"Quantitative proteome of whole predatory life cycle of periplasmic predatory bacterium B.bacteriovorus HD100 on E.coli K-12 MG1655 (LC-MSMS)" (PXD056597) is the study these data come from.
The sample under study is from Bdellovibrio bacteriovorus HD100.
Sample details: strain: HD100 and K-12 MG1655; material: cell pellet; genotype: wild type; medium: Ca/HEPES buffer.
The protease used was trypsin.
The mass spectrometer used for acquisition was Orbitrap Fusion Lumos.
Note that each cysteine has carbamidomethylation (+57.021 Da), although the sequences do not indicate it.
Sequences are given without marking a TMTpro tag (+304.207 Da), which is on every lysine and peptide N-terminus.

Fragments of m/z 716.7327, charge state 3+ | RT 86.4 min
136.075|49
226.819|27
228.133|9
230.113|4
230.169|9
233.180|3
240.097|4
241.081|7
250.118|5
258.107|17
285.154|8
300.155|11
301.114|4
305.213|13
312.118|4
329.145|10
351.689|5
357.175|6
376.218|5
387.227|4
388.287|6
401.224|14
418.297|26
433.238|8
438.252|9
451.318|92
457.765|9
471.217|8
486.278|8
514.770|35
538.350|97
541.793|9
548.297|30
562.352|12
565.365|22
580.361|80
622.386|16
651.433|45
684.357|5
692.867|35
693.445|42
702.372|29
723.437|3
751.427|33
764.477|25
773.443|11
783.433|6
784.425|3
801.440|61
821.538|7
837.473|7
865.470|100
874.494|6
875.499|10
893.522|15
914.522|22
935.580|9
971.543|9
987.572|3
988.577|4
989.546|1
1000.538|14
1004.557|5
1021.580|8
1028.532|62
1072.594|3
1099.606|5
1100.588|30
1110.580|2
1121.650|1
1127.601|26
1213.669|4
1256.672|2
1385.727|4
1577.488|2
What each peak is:
136.075: Imm-Y
228.133: int(VQ)
230.113: int(QE-CO)
240.097: int(QE-H2O)
258.107: int(QE)
301.114: int(GEN)
305.213: cleaved tag
329.145: int(QEA)
357.175: int(VQE)
418.297: b1
451.318: y1
562.352: y2-H2O
565.365: b2
580.361: y2
622.386: b3
693.445: y3
723.437: a4
751.427: b4
764.477: y4
837.473: a5
865.470: b5
893.522: y5
1000.538: a6
1004.557: y6-NH3
1021.580: y6
1028.532: b6
1099.606: a7
1110.580: b7-NH3
1127.601: b7
Sequence: LFGENYVQEALEK [0.99]
Bond coverage: 12 of 12; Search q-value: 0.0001; Source protein: Pyridoxal phosphate homeostasis protein (Bd0466, Q6MQK0); Taxon: Bdellovibrio bacteriovorus; Neutral mass: 2147.176 Da; Order taken from the database: none
Probable second peptide in the scan: NEPGVLGEINGLISK [z=3] - y2 538.350, b2 548.297, y3 651.433, b4 702.372, b5 801.440, y5 821.538, b6 914.522, y6 935.580, b7 971.543, b8 1100.588, b9 1213.669